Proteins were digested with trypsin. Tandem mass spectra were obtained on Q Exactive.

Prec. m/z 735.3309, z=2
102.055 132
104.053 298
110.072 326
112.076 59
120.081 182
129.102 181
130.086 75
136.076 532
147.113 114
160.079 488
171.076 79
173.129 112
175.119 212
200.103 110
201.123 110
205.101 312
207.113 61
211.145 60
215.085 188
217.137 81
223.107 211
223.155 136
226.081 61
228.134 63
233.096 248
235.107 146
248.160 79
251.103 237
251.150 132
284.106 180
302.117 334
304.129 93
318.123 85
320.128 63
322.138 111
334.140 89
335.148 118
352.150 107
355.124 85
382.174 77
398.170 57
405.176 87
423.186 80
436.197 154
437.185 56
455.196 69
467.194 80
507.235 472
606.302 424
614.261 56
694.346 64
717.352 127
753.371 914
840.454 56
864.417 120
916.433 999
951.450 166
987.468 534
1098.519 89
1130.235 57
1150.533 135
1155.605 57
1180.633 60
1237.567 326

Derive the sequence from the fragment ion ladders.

The precursor has m/z 735.3309 and charge 2+, which gives a neutral mass of 1468.647 Da.

Series: y; read from: C-terminus; start: water plus a proton (19.018):
y1 175.119: +156.101 = R
y2 335.148: +160.029 = C(+57.02)
y3 436.197: +101.049 = T
y4 507.235: +71.038 = A
y5 606.302: +99.067 = V
y6 753.371: +147.069 = F
y7 916.433: +163.062 = Y
y8 987.468: +71.035 = A
y9 1150.533: +163.065 = Y
y10 1237.567: +87.034 = S
What remains between the final y ion and the whole peptide (MH+)? 232.09 = a mass that would fit M + T

Beginning at a proton (1.007), read the b ions from the N-terminus:
b2 233.096: +232.089 = a mass that would fit M + T
b3 320.128: +87.032 = S

The steps fix {232.089}SYAYFVATC[Carbamidomethyl]R, where a mass stands for residues that they leave open.

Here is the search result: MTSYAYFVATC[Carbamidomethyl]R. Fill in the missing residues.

MT accounts for the 232.089 gap (calc. 232.088).
Total: 1468.648 Da calculated, 1468.647 Da from the precursor.

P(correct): 99%
Peak identities:
y1 175.119
y2 335.148
y3 436.197
y4 507.235
y5 606.302
y6 753.371
y7 916.433
y8 987.468
y9 1150.533
y10 1237.567
b2 233.096
b3 320.128
y2-NH3 318.123
b2-H2O 215.085
b3-H2O 302.117
a2 205.101
internal YA-CO 207.113
internal SY-CO 223.107
internal YA 235.107
internal SY 251.103
internal SYA-H2O 304.129
internal SYA 322.138
internal TSY-H2O 334.140
internal TSY 352.150
internal AYF 382.174
internal YAY 398.170
internal TSYA 423.186
immonium M 104.053
immonium F 120.081
immonium Y 136.076